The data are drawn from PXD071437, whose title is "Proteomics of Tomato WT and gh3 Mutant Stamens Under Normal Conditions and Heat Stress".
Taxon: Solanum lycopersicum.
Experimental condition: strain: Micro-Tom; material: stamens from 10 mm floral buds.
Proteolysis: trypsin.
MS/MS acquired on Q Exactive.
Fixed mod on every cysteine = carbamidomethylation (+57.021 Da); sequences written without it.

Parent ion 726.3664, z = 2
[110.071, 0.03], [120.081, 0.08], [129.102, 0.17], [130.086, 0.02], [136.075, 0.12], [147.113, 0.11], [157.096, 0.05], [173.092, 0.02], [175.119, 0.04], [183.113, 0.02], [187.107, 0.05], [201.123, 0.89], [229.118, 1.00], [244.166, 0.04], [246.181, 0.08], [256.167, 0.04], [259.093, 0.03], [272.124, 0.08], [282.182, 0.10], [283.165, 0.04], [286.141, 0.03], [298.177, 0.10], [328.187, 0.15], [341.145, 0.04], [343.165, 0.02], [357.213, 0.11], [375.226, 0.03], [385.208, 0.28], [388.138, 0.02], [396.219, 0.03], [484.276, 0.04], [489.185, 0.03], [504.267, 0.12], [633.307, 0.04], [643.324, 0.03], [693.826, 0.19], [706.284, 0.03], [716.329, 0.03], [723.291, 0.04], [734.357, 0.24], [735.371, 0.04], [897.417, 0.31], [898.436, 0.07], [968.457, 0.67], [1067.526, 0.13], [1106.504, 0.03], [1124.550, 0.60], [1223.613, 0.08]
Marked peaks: {"y1 +K": 147.11, "y2 +V": 246.18, "y3 +E": 375.23, "y4 +E": 504.27, "y5 +E": 633.31, "y6 +T": 734.36, "y7 +Y": 897.42, "y8 +A": 968.46, "y9 +V": 1067.53, "y10 +G": 1124.55, "y11 +V": 1223.61, "b2 +DL": 229.12, "b3 +V": 328.19, "b4 +G": 385.21, "b5 +V": 484.28, "y1-H2O": 129.10, "y1-NH3": 130.09, "y3-H2O": 357.21, "a2": 201.12, "int VG": 157.10, "int VGV": 256.17, "int EE": 259.09, "int EEE": 388.14, "int TEEE": 489.19, "imm Y": 136.08}
Match: DLVGVAYTEEEVK, 0.99
PTMs: none; Chemical formula: C64H102N14O24; Calculated mass: 1450.7191 Da; Share of listed intensity explained: 82%; Bonds covered: 11 of 12; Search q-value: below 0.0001; Organism: Solanum lycopersicum